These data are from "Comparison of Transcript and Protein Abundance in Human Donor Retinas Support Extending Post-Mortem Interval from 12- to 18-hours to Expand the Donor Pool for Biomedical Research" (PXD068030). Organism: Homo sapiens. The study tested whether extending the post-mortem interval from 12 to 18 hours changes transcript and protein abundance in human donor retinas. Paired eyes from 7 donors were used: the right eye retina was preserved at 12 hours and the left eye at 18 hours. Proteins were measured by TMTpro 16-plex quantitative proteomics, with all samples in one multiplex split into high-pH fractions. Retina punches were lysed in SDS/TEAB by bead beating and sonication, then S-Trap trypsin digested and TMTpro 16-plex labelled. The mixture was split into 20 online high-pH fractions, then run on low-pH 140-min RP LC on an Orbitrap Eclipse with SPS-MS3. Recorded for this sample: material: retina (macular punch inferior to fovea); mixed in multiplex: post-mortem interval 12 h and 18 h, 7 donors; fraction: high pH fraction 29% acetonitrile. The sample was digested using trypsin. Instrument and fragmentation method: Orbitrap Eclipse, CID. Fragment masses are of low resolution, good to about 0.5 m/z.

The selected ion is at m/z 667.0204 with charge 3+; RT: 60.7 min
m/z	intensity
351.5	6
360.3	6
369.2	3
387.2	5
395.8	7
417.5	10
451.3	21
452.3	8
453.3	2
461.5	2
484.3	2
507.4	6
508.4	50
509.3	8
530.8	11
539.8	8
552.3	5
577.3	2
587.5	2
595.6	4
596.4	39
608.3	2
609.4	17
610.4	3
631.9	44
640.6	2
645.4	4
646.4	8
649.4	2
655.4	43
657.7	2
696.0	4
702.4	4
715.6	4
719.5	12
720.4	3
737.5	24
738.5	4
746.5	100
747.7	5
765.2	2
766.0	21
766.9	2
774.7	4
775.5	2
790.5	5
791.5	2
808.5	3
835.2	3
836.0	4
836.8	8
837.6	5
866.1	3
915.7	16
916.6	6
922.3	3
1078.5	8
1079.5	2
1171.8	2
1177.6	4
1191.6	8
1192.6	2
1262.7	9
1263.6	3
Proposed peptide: [TMTpro]-MNYDSYLAQTGK[TMTpro]
Probability correct: 99%
Modified residues: a TMTpro tag on the N-terminus and a TMTpro tag on K12
Mass error: +0.8 ppm
Matched intensity: 66%
Bonds covered: 7 of 11
Protein's organism: Homo sapiens
Order not shown by the fragments: M1-D4, S5-Y6
Fragment matches: y1 451.3; y6(2+) 461.5; y2 508.4; y2+i 509.3; b6-18(2+) 530.8; b6(2+) 539.8; b7(2+) 596.4; y3 609.4; y3+i 610.4; b8(2+) 631.9; b9(2+) 696.0; y4-18 719.5; y4-18+i 720.4; y4 737.5; y4+i 738.5; b10(2+) 746.5; b11-18(2+) 766.0; y5-18 790.5; y5 808.5; b6 1078.5; b6+i 1079.5; y8 1171.8; b7 1191.6; b7+i 1192.6; b8 1262.7; b8+i 1263.6